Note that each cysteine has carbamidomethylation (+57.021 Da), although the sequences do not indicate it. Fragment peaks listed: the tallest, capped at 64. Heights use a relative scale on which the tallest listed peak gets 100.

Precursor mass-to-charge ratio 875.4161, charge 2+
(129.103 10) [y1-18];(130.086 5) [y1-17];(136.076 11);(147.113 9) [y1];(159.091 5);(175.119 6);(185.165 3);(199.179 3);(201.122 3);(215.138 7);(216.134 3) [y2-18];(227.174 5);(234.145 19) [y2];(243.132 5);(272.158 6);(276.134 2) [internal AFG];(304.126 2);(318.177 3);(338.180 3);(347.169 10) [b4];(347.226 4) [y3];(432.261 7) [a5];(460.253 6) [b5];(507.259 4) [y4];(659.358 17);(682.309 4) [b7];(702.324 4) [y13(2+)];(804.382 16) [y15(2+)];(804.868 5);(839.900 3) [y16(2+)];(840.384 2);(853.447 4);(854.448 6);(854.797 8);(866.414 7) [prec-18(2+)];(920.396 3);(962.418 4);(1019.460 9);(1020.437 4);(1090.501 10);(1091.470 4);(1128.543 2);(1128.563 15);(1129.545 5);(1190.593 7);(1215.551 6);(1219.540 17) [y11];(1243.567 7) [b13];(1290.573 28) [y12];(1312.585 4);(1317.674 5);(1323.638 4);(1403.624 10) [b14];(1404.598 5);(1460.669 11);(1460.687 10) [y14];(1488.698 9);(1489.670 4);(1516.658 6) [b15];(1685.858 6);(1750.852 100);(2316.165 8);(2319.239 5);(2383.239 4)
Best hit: AAFGLAEAGFNTACISK plus a sodium ion in place of a proton (+21.982 Da), site not determined
How sure: probable, 90%
Taxon: Sordaria macrospora
Neutral mass: 1748.818 Da

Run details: The sample material stems from Sordaria macrospora. Experimental condition: material: mycelium; medium: biomalt maize medium (BMM), liquid; time: 3 days growth; extract: anti-TagRFP-T pulldown, in-gel tryptic digest. Digest: trypsin. What were the spectra measured on? Q Exactive HF. Fragments with a clear isotope pattern were recalculated as singly charged ions.